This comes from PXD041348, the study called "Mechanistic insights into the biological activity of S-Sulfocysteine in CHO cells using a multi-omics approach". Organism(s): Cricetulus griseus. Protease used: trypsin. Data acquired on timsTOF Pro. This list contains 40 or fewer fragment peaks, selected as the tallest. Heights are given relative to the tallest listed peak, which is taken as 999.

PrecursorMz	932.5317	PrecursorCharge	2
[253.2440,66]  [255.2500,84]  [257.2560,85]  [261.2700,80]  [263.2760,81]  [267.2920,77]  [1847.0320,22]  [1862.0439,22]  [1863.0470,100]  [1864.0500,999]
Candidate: (+304.21)-RPDQQLQGEGK(+304.21)
Confidence in the match: 0.60
Next best: none of these [0.40]
Precursor neutral mass: 1863.049 Da
Peak assignments:
1864.0500,prec